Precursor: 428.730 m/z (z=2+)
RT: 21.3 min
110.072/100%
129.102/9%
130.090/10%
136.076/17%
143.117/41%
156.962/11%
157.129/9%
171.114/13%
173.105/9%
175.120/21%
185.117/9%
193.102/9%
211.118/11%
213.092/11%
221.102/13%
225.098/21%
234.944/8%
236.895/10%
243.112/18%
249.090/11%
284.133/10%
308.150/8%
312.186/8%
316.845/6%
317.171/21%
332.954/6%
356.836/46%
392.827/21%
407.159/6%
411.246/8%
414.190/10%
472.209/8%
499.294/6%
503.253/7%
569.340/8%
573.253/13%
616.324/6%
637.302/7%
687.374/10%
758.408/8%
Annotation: {"243.112": "y2", "472.209": "y4", "573.253": "y5", "171.114": "b2", "225.098": "y2-H2O", "143.117": "a2", "110.072": "immonium H"}
Potential peptides:
#1 GLLTTQHS | 98%
Modifications: none
Intensity explained: 37%
Bond coverage: 4 of 7
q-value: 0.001
Protein: Hypothetical membrane protein (Cgl2374, Q8NN39)
Species: Corynebacterium glutamicum
Observed mass: 855.445 Da
Order not shown by the fragments: G1-L2, T5-Q6, H7-S8

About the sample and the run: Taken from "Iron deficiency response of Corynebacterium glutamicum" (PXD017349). The sample comes from Corynebacterium glutamicum ATCC 13032. Cells disrupted by bead beating; soluble proteins digested in solution with trypsin; ultrafiltered through a 10 kDa filter; nanoLC-MS/MS shotgun (DDA) and SWATH-MS on a TripleTOF 6600. Sample details: strain: ATCC 13032; genotype: wild type; material: cells; medium: glucose minimal medium; time: late exponential phase; treatment: regular iron; dose: 36 µM iron. The digest was prepared with trypsin. Which instrument? TripleTOF 6600.